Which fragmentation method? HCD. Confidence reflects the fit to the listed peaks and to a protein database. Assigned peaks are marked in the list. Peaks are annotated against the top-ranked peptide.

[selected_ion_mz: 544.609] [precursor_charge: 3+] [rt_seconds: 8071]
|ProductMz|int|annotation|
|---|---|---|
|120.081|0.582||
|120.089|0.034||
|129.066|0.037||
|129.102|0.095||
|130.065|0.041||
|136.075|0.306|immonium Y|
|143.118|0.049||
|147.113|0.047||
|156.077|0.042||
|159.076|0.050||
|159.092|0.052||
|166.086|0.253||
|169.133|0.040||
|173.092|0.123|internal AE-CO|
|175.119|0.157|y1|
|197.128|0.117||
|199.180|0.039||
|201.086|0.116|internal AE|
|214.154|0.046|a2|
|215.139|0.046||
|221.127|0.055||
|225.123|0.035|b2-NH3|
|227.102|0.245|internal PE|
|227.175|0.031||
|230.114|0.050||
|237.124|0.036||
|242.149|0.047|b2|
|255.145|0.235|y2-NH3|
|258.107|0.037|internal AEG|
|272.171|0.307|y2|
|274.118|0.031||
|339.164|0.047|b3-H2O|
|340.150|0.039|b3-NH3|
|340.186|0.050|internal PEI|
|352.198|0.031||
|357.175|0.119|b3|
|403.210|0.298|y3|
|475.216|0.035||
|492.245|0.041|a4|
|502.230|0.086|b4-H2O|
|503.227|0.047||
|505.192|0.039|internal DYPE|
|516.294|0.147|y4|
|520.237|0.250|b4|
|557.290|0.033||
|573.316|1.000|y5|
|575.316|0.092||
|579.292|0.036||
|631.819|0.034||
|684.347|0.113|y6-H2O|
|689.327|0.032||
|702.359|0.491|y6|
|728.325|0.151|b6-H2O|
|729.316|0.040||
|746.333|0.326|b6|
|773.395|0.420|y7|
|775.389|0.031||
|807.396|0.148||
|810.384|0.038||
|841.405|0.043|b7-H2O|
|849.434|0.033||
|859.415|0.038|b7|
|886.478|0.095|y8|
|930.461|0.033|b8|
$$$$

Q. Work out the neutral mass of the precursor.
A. By the relation M = (m/z − 1.00728) × 3, M is 1630.805 Da.

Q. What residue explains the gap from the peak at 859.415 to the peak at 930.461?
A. The difference is 71.046, which corresponds to alanine (A), residue mass 71.037.

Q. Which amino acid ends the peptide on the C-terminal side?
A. Arginine, i.e. R.

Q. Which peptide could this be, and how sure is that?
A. QIDYPEIAEGIMPR
Reliability: confident, 99%